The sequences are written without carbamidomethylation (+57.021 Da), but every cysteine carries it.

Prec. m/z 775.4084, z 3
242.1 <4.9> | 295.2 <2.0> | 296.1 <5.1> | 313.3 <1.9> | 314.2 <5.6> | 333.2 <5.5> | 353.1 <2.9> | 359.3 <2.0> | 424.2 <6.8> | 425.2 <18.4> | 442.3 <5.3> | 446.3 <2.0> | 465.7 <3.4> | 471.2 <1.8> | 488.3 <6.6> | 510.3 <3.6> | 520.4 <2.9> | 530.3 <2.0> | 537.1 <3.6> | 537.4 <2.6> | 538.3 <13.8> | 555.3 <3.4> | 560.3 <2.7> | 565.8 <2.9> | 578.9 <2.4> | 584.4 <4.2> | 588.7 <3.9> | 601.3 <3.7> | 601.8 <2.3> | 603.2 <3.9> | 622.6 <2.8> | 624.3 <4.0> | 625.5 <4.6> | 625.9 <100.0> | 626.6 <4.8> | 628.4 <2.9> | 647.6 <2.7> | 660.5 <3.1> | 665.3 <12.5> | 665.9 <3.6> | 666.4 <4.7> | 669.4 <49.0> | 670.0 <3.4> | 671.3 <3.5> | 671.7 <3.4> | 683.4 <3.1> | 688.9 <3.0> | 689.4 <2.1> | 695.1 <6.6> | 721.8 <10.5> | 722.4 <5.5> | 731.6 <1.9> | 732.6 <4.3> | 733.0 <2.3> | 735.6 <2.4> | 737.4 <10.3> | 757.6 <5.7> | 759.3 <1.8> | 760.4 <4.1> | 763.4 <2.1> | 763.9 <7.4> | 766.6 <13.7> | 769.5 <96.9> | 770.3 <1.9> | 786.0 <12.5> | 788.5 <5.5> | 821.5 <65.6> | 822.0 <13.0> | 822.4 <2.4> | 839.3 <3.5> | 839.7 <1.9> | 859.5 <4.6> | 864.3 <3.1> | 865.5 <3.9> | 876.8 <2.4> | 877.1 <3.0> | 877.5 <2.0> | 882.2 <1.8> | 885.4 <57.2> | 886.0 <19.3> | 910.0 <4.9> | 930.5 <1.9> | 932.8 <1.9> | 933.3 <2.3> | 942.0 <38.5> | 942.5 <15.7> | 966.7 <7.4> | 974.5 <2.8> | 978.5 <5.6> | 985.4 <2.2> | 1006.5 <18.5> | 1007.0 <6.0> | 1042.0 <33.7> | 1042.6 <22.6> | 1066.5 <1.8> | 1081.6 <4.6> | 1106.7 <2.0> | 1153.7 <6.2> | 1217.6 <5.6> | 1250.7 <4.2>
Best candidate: QLAELQAQLQAAEAAGKDELAR (confident, 99%)
Theoretical neutral mass: 2323.2132 Da; Explained intensity: 37%; Bond coverage: 14 of 21; Species: Prymnesium parvum; Precursor neutral mass: 2323.203 Da; Order taken from the database: Q1-L2, L9-Q10, A12-E13, A15-K17, L20-R22
Annotation:
y16^2 821.5
y17^2 885.4
y18^2 942.0
y20^2 1042.0
y19^2 1006.5
b4-NH3 425.2
b5-NH3 538.3
y13^2 or b6-H2O 665.3
y15^2 786.0
y14^2 721.8
b7-NH3 737.4
b4-H2O 424.2
y4 488.3
b4 442.3
b2 242.1
y8 859.5
y5 603.2
y12^2 601.3
b5 555.3
b6 683.4
y11^2 565.8
y3 359.3
y9 930.5

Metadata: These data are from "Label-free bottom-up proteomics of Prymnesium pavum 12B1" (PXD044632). Organism(s): Prymnesium parvum. The protease used was trypsin. Instrument: Orbitrap Fusion, CID. Fragment masses are of low resolution, good to about 0.5 m/z.